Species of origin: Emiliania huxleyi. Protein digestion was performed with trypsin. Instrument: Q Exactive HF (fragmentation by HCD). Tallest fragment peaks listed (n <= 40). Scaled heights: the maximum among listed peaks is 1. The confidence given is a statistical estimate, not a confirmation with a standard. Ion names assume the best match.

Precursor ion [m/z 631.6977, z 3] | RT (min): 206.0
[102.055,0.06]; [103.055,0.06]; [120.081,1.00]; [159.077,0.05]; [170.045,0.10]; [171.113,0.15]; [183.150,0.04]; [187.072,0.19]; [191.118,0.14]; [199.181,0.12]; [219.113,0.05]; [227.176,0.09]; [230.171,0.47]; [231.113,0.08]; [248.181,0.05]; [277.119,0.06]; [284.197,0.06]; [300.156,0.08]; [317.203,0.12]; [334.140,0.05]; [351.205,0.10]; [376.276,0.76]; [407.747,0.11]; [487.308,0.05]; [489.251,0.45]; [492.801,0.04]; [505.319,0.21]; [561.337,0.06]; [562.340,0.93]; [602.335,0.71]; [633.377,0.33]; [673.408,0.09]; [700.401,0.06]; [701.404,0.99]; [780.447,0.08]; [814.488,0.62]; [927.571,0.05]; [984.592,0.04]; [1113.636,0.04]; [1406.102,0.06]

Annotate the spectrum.
immonium E = 102.06, immonium F = 120.08, int(GE-CO) = 159.08, int(LG) = 171.11, int(GE) = 187.07, int(FA-CO) = 191.12, int(LL-CO) = 199.18, int(FA) = 219.11, int(LL) = 227.18, intact tag = 230.17, int(EF) = 277.12, int(LLG) = 284.20, int(LGE) = 300.16, b1 = 317.20, int(GEF) = 334.14, y1 = 376.28, y2-H2O = 487.31, b3 = 489.25, y2 = 505.32, y3 = 562.34, b4 = 602.34, y4 = 633.38, a5 = 673.41, b5 = 701.40, y5 = 780.45, b6 = 814.49, b7 = 927.57, b8 = 984.59, b9 = 1113.64

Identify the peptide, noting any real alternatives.
1) (tmt)-SGDLVLLGEFAGEK(tmt) [0.99]

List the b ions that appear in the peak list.
b1, b3, b4, b5, b6, b7, b8 and b9.

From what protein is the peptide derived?
20 kDa chaperonin, chloroplastic (EHUX00137_LOCUS44703, A0A7S3TUW7), residues 115 to 128; number of other genes with the same peptide: 1.

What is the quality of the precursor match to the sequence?
The deviation from the calculated m/z of 631.6960 is +2.7 ppm.